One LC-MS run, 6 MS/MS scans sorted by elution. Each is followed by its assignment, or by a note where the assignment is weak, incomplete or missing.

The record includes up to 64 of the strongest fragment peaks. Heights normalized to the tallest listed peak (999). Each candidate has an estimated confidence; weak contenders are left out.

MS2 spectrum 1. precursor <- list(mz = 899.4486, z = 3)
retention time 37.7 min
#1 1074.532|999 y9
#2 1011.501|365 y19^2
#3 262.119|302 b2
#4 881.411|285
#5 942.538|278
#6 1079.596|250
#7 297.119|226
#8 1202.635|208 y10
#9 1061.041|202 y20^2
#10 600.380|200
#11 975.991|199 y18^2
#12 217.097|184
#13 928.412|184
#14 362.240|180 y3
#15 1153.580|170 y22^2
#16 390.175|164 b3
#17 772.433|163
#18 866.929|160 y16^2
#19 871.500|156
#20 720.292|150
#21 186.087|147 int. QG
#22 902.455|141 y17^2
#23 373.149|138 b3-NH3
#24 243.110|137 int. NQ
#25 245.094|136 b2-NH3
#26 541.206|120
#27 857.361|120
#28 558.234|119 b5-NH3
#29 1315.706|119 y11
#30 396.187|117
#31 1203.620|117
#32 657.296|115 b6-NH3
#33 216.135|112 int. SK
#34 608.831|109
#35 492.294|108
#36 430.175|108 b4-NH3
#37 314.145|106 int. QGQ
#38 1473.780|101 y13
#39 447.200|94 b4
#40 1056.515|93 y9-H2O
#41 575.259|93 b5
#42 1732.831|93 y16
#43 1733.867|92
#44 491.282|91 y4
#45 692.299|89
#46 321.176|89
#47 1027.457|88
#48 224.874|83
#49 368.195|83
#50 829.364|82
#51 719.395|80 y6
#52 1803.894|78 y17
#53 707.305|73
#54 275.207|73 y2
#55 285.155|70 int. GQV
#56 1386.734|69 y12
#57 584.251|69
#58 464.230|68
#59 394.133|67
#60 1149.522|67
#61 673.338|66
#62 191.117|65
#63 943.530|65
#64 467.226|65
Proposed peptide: FNQGQVAFAGSDSALKPEEVEESKK picked at isotope +1
Assignment confidence: 0.99
Molecular formula: C117H183N31O42

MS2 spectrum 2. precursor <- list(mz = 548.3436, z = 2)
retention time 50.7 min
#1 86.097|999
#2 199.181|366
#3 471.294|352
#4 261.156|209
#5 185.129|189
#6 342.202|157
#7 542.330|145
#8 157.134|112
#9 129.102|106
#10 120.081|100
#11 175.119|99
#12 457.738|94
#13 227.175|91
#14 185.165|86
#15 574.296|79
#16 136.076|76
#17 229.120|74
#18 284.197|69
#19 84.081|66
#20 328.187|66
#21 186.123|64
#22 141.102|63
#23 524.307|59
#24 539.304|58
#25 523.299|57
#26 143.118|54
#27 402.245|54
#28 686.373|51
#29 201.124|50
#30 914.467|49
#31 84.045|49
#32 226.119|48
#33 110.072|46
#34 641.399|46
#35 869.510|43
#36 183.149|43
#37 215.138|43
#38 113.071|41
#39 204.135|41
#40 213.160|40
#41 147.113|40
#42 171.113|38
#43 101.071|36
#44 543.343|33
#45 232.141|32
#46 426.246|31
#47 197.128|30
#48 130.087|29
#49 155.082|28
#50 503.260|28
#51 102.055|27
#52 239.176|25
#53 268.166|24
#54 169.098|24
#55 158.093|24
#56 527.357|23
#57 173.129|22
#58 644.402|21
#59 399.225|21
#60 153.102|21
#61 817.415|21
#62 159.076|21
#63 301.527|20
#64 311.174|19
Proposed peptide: unassigned

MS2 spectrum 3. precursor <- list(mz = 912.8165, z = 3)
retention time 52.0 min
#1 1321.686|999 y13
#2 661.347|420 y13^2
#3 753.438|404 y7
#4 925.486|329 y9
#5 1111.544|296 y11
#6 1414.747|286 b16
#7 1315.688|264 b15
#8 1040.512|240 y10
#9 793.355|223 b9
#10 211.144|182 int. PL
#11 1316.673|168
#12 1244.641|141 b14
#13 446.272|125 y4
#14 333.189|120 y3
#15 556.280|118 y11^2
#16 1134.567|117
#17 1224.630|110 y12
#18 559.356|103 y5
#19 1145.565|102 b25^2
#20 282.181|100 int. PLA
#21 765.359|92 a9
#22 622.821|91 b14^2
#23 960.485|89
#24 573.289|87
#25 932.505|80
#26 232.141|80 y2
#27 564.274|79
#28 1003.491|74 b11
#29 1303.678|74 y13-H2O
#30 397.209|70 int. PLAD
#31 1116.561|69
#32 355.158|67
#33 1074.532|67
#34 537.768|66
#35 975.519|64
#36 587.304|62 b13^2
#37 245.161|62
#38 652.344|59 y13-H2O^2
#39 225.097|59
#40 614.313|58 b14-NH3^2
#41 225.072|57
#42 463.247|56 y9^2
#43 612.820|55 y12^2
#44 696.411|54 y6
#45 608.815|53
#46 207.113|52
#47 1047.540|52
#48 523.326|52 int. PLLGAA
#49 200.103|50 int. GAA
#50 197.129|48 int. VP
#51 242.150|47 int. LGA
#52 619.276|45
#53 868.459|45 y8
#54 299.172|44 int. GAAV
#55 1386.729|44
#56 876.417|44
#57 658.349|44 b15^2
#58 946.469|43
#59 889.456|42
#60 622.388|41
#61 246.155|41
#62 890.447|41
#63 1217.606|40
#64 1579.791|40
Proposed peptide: AVGQGDAGHPLLGAAVPLADGDGHLLTGR picked at isotope +1
Assignment confidence: 0.99
Molecular formula: C118H191N37O38

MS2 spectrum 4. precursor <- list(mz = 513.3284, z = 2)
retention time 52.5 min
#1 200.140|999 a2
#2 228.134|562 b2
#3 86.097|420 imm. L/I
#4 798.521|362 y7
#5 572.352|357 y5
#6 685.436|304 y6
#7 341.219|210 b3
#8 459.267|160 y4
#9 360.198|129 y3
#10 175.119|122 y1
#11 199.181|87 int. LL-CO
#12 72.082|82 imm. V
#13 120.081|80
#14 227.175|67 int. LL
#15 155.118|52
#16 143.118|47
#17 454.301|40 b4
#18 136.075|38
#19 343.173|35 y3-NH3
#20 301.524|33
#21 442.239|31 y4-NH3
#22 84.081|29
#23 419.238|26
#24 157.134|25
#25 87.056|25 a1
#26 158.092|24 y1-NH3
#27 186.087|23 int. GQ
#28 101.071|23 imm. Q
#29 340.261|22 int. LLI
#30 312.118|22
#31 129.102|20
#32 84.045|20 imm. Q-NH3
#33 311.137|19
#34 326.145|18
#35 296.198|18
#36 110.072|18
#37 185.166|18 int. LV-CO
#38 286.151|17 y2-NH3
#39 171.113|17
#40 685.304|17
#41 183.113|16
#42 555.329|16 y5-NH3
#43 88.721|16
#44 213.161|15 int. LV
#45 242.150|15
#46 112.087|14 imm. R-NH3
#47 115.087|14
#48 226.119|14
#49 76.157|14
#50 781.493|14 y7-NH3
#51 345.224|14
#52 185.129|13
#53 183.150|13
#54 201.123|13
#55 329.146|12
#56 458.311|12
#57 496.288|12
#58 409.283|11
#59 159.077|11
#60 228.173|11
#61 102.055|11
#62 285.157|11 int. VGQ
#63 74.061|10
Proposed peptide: [Carbamidomethyl]-GLLILVGQR
Assignment confidence: 0.70

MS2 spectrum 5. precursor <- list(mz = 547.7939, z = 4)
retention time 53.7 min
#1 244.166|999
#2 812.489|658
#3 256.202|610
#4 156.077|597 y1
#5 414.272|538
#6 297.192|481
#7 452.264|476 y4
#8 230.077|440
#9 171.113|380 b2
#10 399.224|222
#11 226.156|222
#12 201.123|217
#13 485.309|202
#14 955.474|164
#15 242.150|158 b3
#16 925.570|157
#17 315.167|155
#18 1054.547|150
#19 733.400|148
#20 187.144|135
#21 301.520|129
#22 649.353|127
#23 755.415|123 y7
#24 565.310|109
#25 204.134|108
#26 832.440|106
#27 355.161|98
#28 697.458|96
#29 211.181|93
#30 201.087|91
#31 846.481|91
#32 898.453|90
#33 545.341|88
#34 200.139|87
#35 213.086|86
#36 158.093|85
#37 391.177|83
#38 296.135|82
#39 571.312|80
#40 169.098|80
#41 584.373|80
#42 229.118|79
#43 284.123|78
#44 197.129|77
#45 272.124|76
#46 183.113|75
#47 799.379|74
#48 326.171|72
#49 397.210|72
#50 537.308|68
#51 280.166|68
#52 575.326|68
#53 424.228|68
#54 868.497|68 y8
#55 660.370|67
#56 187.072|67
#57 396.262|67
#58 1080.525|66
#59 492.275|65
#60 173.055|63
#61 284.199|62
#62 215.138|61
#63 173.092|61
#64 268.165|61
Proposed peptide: AVAAETLADAYDKLGFVPAKH picked at isotope +1
Assignment confidence: 0.85
Molecular formula: C100H155N25O30

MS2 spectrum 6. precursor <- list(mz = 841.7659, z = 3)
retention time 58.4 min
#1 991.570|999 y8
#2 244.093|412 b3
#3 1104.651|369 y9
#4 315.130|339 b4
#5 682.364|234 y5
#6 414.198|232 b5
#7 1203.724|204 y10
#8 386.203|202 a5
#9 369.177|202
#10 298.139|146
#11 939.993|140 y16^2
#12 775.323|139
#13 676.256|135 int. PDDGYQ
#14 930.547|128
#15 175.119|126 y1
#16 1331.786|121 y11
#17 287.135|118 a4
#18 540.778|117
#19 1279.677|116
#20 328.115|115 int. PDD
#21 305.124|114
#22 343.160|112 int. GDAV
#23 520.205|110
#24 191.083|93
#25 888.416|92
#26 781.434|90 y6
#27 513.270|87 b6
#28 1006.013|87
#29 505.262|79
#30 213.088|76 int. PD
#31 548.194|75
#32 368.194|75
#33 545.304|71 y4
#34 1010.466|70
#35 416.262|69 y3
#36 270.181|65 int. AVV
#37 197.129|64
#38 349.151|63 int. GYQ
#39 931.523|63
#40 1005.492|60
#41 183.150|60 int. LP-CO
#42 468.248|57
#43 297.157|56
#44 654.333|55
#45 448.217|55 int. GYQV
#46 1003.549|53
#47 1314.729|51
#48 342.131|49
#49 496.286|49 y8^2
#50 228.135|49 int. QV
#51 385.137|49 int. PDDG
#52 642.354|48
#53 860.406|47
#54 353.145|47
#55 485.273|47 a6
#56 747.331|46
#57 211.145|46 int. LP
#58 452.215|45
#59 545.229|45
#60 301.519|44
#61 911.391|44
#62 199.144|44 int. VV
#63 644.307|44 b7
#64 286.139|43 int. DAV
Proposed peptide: AGDAVVMPDDGYQVLPLVHEQLR picked at isotope +1
Assignment confidence: 0.99
Molecular formula: C111H176N30O35S

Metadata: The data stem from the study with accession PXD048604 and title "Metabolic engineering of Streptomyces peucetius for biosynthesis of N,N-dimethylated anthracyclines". Organism: Streptomyces peucetius subsp. caesius. Peptides were generated by digestion with trypsin. Instrument = Q Exactive HF; fragmentation = HCD.